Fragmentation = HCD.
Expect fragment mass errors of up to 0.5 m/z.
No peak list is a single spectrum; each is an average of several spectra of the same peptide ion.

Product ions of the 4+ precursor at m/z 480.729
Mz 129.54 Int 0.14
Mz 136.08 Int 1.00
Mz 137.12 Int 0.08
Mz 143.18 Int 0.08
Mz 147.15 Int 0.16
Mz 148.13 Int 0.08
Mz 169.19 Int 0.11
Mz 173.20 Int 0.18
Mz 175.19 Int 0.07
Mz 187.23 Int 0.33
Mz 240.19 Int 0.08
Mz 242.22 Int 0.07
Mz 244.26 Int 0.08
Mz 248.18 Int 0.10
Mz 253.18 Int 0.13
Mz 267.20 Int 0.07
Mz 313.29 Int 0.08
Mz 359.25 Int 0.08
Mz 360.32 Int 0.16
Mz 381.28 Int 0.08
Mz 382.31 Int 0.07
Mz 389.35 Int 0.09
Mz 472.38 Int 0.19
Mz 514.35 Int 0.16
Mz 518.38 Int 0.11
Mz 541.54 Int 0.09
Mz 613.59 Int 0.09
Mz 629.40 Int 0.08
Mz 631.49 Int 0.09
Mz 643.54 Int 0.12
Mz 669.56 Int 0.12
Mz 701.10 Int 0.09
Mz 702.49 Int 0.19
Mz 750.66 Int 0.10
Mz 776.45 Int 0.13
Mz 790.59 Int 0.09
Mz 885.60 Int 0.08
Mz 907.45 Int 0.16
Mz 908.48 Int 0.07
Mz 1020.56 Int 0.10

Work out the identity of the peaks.
mz,ion
147.15,y1 +K
248.18,y2 +T
514.35,y4 +HE
629.40,y5 +D
776.45,y6 +F
907.45,y7 +M
1020.56,y8 +I
643.54,y10²⁺ +HQ
701.10,y11²⁺ +D
750.66,y12²⁺ +V
359.25,y3-H2O
360.32,y3-NH3
136.08,imm. Y
908.48,y7 M+1

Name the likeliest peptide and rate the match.
YGTVVDHQIMFDHETK
Match probability: 99%
Also possible: none

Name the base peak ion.
What appears at m/z 136.08 is imm. Y, namely the immonium ion of tyrosine.

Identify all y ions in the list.
y1, y2, y4, y5, y6, y7, y8, y10, y11 and y12.